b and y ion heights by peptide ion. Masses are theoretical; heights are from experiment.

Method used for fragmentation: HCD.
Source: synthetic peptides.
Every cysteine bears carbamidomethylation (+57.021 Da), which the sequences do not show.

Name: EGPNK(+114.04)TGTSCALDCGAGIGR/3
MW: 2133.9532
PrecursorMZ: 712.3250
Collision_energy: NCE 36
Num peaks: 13
175.119 10 y1
232.140 14 y2
345.224 4 y3
402.246 23 y4
473.283 15 y5
530.305 49 y6
640.305 4 b5
690.335 87 y7
741.353 4 b6
805.362 100 y8
918.446 47 y9
989.483 31 y10
1149.514 10 y11

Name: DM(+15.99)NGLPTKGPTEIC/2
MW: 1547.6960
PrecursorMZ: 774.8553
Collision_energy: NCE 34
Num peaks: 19
179.048 100 y1
263.070 32 b2
292.133 27 y2
377.113 7 b3
421.175 2 y3
434.134 64 b4
547.218 11 b5
619.276 8 y5
629.293 1 b12 2+
676.297 13 y6
717.342 2 y13 2+
804.392 13 y7
905.440 4 y8
930.435 2 b9
1002.492 61 y9
1115.577 3 y10
1172.598 2 y11
1257.578 4 b12
1286.641 2 y12

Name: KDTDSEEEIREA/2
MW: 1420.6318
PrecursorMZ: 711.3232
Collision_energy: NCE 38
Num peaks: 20
219.098 1 y2
244.129 42 b2
345.177 13 b3
375.199 25 y3
460.204 18 b4
488.283 76 y4
547.236 3 b5
602.278 4 b10 2+
617.325 30 y5
666.799 3 b11 2+
676.278 5 b6
746.368 42 y6
805.321 4 b7
875.411 25 y7
934.364 6 b8
962.443 100 y8
1047.448 3 b9
1077.469 42 y9
1178.517 72 y10
1293.544 84 y11

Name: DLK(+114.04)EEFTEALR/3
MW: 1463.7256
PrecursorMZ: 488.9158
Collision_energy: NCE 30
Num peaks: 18
175.119 23 y1
229.118 15 b2
288.203 10 y2
295.169 9 y5 2+
359.240 54 y3
368.703 3 y6 2+
433.224 1 y7 2+
471.256 19 b3
488.283 100 y4
589.330 90 y5
600.299 7 b4
618.815 29 y9 2+
729.341 14 b5
736.399 28 y6
865.441 15 y7
876.410 7 b6
977.457 3 b7
994.484 6 y8

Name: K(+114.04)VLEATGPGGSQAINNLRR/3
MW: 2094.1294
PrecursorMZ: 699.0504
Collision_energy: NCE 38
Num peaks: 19
175.119 34 y1
342.214 11 b2
455.298 10 b3
564.815 3 y10 2+
584.340 4 b4
641.852 27 y12 2+
670.363 39 y13 2+
672.390 3 y5
712.381 7 b14 2+
720.887 38 y14 2+
756.406 68 y15 2+
820.927 50 y16 2+
877.469 100 y17 2+
927.003 26 y18 2+
967.521 7 b9
1111.574 7 b11
1185.645 4 y11
1282.698 4 y12
1339.719 3 y13